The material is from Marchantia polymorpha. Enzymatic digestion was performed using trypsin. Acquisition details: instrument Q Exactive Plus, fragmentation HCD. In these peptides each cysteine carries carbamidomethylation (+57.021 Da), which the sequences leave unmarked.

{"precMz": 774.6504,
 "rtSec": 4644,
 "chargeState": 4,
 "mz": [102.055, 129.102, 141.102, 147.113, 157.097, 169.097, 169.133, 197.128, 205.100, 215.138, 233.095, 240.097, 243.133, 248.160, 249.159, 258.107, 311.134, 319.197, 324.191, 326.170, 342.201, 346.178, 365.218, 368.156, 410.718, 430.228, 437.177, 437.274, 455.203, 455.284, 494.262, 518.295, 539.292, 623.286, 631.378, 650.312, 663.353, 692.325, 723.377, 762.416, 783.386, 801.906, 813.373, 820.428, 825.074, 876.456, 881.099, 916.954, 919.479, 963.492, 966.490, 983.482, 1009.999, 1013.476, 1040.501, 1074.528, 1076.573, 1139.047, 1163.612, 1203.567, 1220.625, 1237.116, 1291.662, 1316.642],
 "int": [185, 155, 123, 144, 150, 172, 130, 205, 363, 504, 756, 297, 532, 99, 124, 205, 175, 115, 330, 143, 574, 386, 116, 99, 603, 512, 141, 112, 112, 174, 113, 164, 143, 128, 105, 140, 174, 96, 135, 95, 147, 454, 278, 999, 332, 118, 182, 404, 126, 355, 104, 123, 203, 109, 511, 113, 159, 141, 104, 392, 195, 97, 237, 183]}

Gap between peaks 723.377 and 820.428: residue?
The gap amounts to 97.051; the matching residue is proline (P) at residue mass 97.053.

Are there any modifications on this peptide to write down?
Nope.

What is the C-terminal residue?
K, that is, lysine.

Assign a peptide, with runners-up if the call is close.
EIVLPAPVEESVTEPEAEKEVPPSPTHGK (0.99)

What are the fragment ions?
a1: 102.055
y1-H2O: 129.102
int PA-CO: 141.102
y1: 147.113
int PA: 169.097
int PV-CO: 169.133
int PV: 197.128
a2: 215.138
b2: 243.133
b3-H2O: 324.191
int PVE: 326.170
b3: 342.201
int PAPV: 365.218
y8++: 410.718
b4-H2O: 437.274
b4: 455.284
int PAPVE: 494.262
y5: 539.292
y7: 723.377
y15++: 801.906
y8: 820.428
y23+++: 825.074
y25+++: 881.099
y17++: 916.954
y18++: 966.490
y19++: 1009.999
y20++: 1074.528
y21++: 1139.047
y23++: 1237.116
Further peaks fit a co-eluting peptide: TMLYGGIYGYPADK (2+), giving b2 233.095, b3 346.178, y4 430.228, b6 623.286, y6 650.312, y7 813.373, y9 983.482, y10 1040.501, y11 1203.567, y12 1316.642